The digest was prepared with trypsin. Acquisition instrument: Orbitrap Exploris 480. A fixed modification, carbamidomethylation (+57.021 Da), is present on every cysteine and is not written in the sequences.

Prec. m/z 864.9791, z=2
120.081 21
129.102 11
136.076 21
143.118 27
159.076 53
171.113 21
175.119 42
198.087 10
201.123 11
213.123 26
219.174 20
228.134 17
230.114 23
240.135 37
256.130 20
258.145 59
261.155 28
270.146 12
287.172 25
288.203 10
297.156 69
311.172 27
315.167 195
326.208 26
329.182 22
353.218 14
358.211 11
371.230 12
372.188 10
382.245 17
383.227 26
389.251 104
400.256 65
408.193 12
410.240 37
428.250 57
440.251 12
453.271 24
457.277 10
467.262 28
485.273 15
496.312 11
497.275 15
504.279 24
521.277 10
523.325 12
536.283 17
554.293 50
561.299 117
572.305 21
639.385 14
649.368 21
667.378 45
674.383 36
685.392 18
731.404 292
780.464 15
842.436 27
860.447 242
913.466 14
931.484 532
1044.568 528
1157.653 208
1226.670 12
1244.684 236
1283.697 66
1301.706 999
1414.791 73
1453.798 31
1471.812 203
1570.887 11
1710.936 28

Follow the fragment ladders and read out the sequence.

The precursor m/z of 864.9791 at charge 2+ translates to a neutral mass of 1727.944 Da.

y ions in order from the C-terminus, measured from water plus a proton (19.018):
y1 175.119: +156.101 = R
y2 288.203: +113.084 = L/I
y3 389.251: +101.048 = T
y4 504.279: +115.028 = D
y5 561.299: +57.020 = G
y6 674.383: +113.084 = L/I
y7 731.404: +57.021 = G
y8 860.447: +129.043 = E
y9 931.484: +71.037 = A
y10 1044.568: +113.084 = L/I
y11 1157.653: +113.085 = L/I
y12 1244.684: +87.031 = S
y13 1301.706: +57.022 = G
y14 1414.791: +113.085 = L/I
y15 1471.812: +57.021 = G
y16 1570.887: +99.075 = V
From the last y ion up to MH+: 158.06 = a mass that would fit A + S, or G + T

Series: b; read from: N-terminus; start: a proton (1.007):
b2 159.076: +158.069 = a mass that would fit A + S, or G + T
b3 258.145: +99.069 = V
b4 315.167: +57.022 = G
b5 428.250: +113.083 = L/I
b6 485.273: +57.023 = G
b7 572.305: +87.032 = S
b8 685.392: +113.087 = L/I

These steps get as far as [158.069]VGLGSLLAEGLGDTLR, leaving the gaps open. I and L are not distinguished.

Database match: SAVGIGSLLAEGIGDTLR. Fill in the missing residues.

- SA: calculated 158.069, observed 158.069
Total: 1727.942 Da calculated, 1727.944 Da from the precursor.

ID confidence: 0.99
Labelled peaks: 175.119 = y1 +R; 288.203 = y2 +L; 389.251 = y3 +T; 504.279 = y4 +D; 561.299 = y5 +G; 674.383 = y6 +I; 731.404 = y7 +G; 860.447 = y8 +E; 931.484 = y9 +A; 1044.568 = y10 +L; 1157.653 = y11 +L; 1244.684 = y12 +S; 1301.706 = y13 +G; 1414.791 = y14 +I; 1471.812 = y15 +G; 1570.887 = y16 +V; 159.076 = b2 +SA; 258.145 = b3 +V; 315.167 = b4 +G; 428.250 = b5 +I; 485.273 = b6 +G; 572.305 = b7 +S; 685.392 = b8 +L; 842.436 = y8-H2O; 913.466 = y9-H2O; 1226.670 = y12-H2O; 1283.697 = y13-H2O; 1453.798 = y15-H2O; 240.135 = b3-H2O; 297.156 = b4-H2O; 410.240 = b5-H2O; 467.262 = b6-H2O; 554.293 = b7-H2O; 667.378 = b8-H2O; 780.464 = b9-H2O; 287.172 = a4; 400.256 = a5; 457.277 = a6; 143.118 = int. AV-CO; 171.113 = int. AV; 201.123 = int. SL; 228.134 = int. AVG; 371.230 = int. IGSL